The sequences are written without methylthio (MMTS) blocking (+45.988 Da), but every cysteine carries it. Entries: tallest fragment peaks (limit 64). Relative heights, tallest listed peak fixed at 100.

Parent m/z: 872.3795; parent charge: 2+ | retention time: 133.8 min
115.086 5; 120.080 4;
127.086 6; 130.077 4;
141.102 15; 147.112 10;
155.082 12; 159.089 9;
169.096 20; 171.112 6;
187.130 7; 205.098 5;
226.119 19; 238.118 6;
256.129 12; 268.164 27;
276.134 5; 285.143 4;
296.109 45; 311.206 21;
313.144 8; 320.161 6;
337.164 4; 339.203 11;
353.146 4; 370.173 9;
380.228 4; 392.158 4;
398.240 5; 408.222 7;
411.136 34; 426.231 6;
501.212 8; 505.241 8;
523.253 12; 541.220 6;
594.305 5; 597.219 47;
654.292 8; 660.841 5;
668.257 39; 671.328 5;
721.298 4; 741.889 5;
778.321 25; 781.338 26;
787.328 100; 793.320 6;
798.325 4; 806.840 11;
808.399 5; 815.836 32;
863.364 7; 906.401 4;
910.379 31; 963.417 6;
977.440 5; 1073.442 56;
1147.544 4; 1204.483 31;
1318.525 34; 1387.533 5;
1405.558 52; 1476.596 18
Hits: {"LGPASNMYELAWDCK": "near certain"}
Mods: only the fixed ones
Elemental formula: C76H114N18O23S3
Calculated mass: 1742.7466 Da
Protein match: SCP domain-containing protein (HPBE_LOCUS23390, A0A183GL21)
Protein positions: 64-78
Protein's organism: Heligmosomoides polygyrus
Neutral mass: 1742.744 Da
Stretches of unproven order: none
Identified fragments: 787.328 y13++, 1073.442 y8+, 1405.558 y11+, 597.219 y4+, 296.109 y2+, 668.257 y5+, 411.136 y3+, 1318.525 y10+, 815.836 y14++, 910.379 y7+, 1204.483 y9+, 268.164 b3+, 781.338 y6+, 778.321 y13-H2O++, 311.206 a4+, 169.096 internal PA, 226.119 internal GPA, 1476.596 y12+, 141.102 internal PA-CO, 256.129 internal PAS, 523.253 b6-NH3+, 155.082 internal GP, 806.840 y14-H2O++, 339.203 b4+, 147.112 y1+, 159.089 imm. W, 370.173 internal PASN, 654.292 b7-NH3+, 501.212 internal PASNM, 408.222 b5-H2O+, 426.231 b5+, 238.118 internal PAS-H2O, 963.417 b9+, 171.112 b2+, 127.086 internal GP-CO, 398.240 a5+, 1147.544 b11+

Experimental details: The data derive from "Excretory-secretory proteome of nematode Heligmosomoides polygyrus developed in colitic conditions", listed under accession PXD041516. Organism(s): Heligmosomoides polygyrus bakeri. The study compares the excretory-secretory proteins of Heligmosomoides polygyrus bakeri fourth-stage larvae, males and females, that developed in mice with dextran sulphate sodium-induced colitis or in untreated control mice. Larvae were collected six days after infection, cultured by sex, and their secreted proteins identified by LC-MS/MS. Experimental condition: material: excretory-secretory products; time: L4 stage (6 days post infection). Digestion protease: trypsin. Mass spectrometer: LTQ Orbitrap Elite.